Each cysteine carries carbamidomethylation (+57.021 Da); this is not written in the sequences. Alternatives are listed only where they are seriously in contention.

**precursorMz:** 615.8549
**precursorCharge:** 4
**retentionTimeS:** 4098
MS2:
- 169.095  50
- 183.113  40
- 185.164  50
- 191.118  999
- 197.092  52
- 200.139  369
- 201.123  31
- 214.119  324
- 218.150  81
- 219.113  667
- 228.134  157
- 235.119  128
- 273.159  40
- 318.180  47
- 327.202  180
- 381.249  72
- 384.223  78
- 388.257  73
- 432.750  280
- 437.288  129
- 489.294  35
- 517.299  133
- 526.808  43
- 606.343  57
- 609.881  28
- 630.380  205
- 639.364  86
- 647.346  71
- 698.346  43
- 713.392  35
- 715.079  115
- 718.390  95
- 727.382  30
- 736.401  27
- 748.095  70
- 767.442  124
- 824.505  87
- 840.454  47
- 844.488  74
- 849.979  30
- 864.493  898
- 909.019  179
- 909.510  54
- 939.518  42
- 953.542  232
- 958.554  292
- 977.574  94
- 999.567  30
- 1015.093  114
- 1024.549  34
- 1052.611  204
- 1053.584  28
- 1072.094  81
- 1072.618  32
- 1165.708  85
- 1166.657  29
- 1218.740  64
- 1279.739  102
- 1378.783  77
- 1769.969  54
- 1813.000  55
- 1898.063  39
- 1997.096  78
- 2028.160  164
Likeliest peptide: AFVNLVETRPDKLLPHIEGLAK
Confidence: 99%
Mods: none
Formula: C113H186N30O31
Theoretical neutral mass: 2459.3900 Da
Intensity explained: 74%
Cleavages seen: 14 of 21
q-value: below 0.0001
Protein's organism: Sordaria macrospora
Stretches of unproven order: A1-F2, T8-D11, K12-L13, G19-L20, A21-K22
Fragment assignments: 191.118 a2, 864.493 y8, 219.113 b2, 200.139 y2-H2O, 214.119 VN internal, 958.554 y17++, 432.750 y8++, 630.380 y6, 327.202 VNL internal, 909.019 y16++, 228.134 NL internal, 517.299 y5, 235.119 PH internal, 767.442 y7, 715.079 y19+++, 1015.093 y18++, 977.574 y9, 639.364 y17+++, 218.150 y2, 384.223 y7++, 844.488 y15++, 388.257 y4, 647.346 PHIEGL internal, 748.095 y20+++, 1218.740 y11, 606.343 y16+++, 1813.000 b16-H2O, 318.180 b3, 1898.063 y17-H2O, 489.294 y9++, 201.123 y2-NH3, 609.881 y11++

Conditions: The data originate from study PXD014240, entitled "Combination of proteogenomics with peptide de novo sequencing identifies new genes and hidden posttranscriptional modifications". Species: Sordaria macrospora. Peptides were generated by digestion with trypsin.